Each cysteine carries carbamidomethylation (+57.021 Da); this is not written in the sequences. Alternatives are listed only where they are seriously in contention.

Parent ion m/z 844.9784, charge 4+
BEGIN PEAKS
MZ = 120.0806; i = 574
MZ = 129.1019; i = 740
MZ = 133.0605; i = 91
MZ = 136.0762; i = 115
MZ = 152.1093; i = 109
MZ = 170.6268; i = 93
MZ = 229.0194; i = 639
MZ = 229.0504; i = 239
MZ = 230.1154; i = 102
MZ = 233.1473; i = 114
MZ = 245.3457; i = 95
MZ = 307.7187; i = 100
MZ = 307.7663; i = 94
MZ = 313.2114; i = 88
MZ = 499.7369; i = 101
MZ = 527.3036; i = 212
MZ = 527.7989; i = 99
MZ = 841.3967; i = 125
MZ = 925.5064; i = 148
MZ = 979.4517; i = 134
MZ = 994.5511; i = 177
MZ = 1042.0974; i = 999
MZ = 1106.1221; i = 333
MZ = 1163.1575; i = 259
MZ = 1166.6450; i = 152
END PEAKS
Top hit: KLKPEDITQIQPQQLVLRLRSGEPQTFTL
Probability: 0.60
Lower-ranked matches: none of these (confidence 0.40)
Fragment ions:
  1042.0974 y18^2
  120.0806 F immonium
  1106.1221 y19^2
  527.3036 b9^2
  233.1473 y2

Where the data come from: organism=Homo sapiens. Sarkosyl-insoluble pellets from frontal cortex of Alzheimer's disease brains were analysed by quantitative proteomics to measure amyloid-beta and tau peptides and their modifications. All runs are from AD brains; there is no control group. The digest was prepared with Lys-N. These are HCD spectra acquired on Orbitrap Eclipse.